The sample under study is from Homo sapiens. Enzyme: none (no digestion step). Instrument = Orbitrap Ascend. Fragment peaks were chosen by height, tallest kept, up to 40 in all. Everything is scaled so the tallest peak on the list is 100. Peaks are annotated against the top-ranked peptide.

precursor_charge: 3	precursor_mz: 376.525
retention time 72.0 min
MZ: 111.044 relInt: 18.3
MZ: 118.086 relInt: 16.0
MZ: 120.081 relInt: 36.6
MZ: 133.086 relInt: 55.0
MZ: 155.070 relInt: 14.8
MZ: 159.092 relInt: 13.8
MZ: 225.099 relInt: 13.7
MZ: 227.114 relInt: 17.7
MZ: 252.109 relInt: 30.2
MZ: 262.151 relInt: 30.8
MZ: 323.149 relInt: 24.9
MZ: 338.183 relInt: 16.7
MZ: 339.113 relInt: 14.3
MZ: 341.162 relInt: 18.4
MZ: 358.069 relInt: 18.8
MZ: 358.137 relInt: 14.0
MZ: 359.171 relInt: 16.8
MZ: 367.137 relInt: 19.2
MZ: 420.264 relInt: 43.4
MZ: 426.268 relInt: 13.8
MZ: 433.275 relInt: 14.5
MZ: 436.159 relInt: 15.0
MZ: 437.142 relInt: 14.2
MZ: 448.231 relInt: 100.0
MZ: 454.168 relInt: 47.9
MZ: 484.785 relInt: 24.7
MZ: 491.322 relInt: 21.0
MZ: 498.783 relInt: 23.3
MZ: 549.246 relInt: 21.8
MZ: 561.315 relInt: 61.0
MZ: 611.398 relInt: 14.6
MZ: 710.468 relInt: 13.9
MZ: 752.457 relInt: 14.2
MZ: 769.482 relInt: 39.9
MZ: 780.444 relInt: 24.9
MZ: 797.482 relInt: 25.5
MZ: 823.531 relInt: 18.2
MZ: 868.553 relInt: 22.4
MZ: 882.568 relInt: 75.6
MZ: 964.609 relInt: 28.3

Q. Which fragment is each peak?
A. 159.092 (imm W), 252.109 (b2), 367.137 (b3), 436.159 (b4-H2O), 437.142 (b4-NH3), 448.231 (y3), 454.168 (b4), 549.246 (b5-H2O), 561.315 (y4)

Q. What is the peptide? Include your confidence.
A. NHDSLLSRW 99%